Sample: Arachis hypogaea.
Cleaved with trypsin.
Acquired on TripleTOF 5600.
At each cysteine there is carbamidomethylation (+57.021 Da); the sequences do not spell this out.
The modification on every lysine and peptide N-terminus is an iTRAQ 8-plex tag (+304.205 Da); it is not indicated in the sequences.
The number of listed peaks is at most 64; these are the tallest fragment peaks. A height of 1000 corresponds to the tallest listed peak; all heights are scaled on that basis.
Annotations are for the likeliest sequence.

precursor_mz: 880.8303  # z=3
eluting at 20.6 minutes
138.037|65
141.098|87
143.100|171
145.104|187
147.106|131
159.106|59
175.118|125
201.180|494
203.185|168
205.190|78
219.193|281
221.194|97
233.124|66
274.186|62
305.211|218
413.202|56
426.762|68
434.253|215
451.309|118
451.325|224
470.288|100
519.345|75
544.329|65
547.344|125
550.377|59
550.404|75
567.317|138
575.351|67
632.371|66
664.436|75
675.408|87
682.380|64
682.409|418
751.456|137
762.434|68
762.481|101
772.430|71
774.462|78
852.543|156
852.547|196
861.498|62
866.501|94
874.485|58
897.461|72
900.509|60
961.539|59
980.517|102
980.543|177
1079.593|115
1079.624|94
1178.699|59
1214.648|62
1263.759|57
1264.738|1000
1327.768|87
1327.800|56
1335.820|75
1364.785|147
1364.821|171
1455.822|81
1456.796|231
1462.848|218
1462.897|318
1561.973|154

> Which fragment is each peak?
y1: 451.325
y2: 550.377
y4: 664.436
y5: 751.456
y6: 866.501
y7: 980.543
y8: 1079.593
b2: 852.543
b3²⁺: 470.288
b5²⁺: 575.351
b6: 1264.738
b7²⁺: 682.409
b8: 1462.848
int(DSPL): 413.202
intact tag: 305.211

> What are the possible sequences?
1. KDSPLDVVVVNDSGGVK (almost certain)
Likely interfering peptide: ELQSVQGQLVAER [z=2] - y1 175.118, b2 547.344, b4 762.434, y7 772.430, b5 861.498, y11 1214.648